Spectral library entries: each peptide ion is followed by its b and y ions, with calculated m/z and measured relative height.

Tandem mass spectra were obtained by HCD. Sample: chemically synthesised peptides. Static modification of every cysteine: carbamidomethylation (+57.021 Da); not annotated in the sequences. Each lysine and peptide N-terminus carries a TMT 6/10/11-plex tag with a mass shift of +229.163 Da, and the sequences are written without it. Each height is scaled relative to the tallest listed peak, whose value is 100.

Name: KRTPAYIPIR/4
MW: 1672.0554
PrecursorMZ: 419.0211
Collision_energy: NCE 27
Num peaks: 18
175.119 36 y1
193.132 15 y3++
248.515 4 b2+++
282.197 6 b3+++
288.203 6 y2
338.227 11 b5+++
372.268 1 b2++
385.256 100 y3
392.582 44 b6+++
415.250 10 y7++
430.276 75 b7+++
462.627 14 b8+++
500.322 10 b9+++
506.837 11 b5++
588.369 46 b6++
644.911 22 b7++
661.403 6 y5
829.493 4 y7

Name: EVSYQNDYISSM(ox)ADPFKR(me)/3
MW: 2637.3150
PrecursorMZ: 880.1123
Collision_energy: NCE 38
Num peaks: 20
189.135 10 y1
359.213 14 b1
395.760 100 y4++
453.274 1 y5++
458.281 13 b2
488.793 2 y6++
545.313 14 b3
708.377 11 b4
787.416 2 y11++
790.514 23 y4
836.435 11 b5
905.541 1 y5
950.478 4 b6
976.578 2 y6
1047.512 1 y15++
1065.505 23 b7
1228.568 9 b8
1297.677 1 y9
1341.652 4 b9
1428.684 1 b10

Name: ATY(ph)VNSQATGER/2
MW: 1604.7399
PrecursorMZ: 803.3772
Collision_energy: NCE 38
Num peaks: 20
175.119 100 y1
301.207 87 b1
304.162 9 y2
361.183 31 y3
402.255 43 b2
462.231 29 y4
533.268 30 y5
645.285 38 b3
661.326 16 y6
744.353 34 b4
748.358 28 y7
858.396 37 b5
862.401 28 y8
945.428 12 b6
961.470 25 y9
1073.487 21 b7
1144.524 13 b8
1204.499 12 y10
1305.547 32 y11
1431.635 27 b11

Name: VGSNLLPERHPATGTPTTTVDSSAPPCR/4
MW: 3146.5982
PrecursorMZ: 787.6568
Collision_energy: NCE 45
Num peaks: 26
175.119 48 y1
265.131 8 y4++
329.239 17 b1
335.150 5 y2
386.260 11 b2
432.202 30 y3
473.292 11 b3
529.255 98 y4
587.335 100 b4
598.353 28 b9++
600.292 35 y5
666.883 35 b10++
687.324 24 y6
700.419 82 b5
750.928 13 b12++
774.356 73 y7
801.452 11 b13++
813.503 46 b6
829.962 15 b14++
880.486 26 b15++
889.383 62 y8
988.452 17 y9
1039.599 11 b8
1089.499 12 y10
1190.547 10 y11
1388.647 6 y13

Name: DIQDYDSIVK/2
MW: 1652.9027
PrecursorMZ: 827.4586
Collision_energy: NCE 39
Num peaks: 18
345.197 100 b1
376.276 83 y1
458.281 34 b2
475.344 45 y2
586.340 27 b3
588.428 12 y3
675.460 57 y4
701.367 76 b4
790.487 14 y5
864.430 10 b5
953.551 23 y6
979.457 42 b6
1066.489 28 b7
1068.578 11 y7
1179.573 17 b8
1196.636 6 y8
1278.641 10 b9
1309.720 7 y9